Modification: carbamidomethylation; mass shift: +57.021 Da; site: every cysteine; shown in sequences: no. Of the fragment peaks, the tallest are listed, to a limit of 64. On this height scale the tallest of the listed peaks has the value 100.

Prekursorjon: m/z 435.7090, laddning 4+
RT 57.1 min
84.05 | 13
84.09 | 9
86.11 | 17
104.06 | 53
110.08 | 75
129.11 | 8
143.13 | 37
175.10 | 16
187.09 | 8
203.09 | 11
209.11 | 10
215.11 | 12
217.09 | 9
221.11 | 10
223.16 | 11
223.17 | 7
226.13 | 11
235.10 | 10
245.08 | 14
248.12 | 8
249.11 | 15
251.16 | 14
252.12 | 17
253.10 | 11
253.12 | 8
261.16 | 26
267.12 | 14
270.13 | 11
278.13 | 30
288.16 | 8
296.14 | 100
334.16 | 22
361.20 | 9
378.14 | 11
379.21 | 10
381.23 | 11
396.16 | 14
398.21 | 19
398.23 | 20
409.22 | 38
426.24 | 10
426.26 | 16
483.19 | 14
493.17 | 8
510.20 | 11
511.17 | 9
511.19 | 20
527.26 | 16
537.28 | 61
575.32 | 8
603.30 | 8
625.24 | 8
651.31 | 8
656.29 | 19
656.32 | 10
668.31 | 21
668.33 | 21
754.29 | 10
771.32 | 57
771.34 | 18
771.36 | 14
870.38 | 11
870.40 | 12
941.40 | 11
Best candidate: SAHLQMMAVDEEHNK
Estimated confidence: almost certain, 99%
Calculated mass: 1738.7767 Da | Mass error: +17.3 ppm | Bonds covered: 8 of 14 | From protein: Protein translocase subunit SecD (secD, O26074) | Taxon: Helicobacter pylori | Stretches of unproven order: S1-L4, M7-A8, H13-K15
Annotation:
y3: 398.21
y4: 527.26
y5: 656.29
y6: 771.32
b4: 409.22
b5: 537.28
b6: 668.31
b8: 870.40
y6-17: 754.29
internal HLQ: 379.21

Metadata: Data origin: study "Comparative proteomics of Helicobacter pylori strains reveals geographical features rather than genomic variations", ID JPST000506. Conditions of this sample: organism: Helicobacter pylori. The protein sample was treated with trypsin for digestion.